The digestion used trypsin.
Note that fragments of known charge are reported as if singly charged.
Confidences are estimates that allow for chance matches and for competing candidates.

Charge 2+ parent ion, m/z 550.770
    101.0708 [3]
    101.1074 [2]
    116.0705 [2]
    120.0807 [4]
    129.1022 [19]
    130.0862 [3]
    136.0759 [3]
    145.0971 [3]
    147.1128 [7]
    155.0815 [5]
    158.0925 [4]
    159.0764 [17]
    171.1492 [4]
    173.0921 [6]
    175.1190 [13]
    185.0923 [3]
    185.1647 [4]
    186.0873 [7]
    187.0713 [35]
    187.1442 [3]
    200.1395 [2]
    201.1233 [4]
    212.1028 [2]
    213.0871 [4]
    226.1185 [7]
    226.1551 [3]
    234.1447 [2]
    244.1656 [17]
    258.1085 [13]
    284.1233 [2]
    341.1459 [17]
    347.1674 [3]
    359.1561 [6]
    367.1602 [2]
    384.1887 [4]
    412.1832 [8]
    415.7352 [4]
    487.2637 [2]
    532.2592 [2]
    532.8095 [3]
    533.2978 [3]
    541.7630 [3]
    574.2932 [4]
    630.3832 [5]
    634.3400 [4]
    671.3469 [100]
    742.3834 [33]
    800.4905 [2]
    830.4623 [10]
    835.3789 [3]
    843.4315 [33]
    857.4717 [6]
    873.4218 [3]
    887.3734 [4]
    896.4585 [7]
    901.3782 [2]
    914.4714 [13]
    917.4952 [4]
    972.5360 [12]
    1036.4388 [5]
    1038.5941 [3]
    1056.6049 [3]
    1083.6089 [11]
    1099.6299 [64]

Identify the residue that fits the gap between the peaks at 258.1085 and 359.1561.
Taking the difference yields 101.0476, in agreement with threonine (T), residue mass 101.0477.

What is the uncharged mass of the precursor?
Evaluating 2 × (m/z − 1.00728) gives 1099.525 Da.

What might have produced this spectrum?
DAATAPNIGDR
Confidence: 99%

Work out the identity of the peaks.
y6+ 671.35 | b2+ 187.07 | y7+ 742.38 | y8+ 843.43 | a2+ 159.08 | b4-H2O+ 341.15 | y1+ 175.12 | y9+ 914.47 | b3+ 258.11 | b5-H2O+ 412.18 | y9-H2O+ 896.46 | b4+ 359.16 | internal-AT 173.09 | internal-AT-H2O 155.08 | y1-NH3+ 158.09 | y5+ 574.29 | internal-TAPN 384.19 | y3+ 347.17 | precursor-H2O++ 541.76 | internal-AT-CO 145.10 | internal-PN 212.10

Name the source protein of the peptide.
DNA polymerase delta catalytic subunit (LOC107781169, A0AC58U166, Nicotiana tabacum), residues 900 to 910.

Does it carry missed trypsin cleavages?
There are none.

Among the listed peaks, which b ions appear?
b2, b3 and b4.

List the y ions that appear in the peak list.
y1, y3, y5, y6, y7, y8 and y9.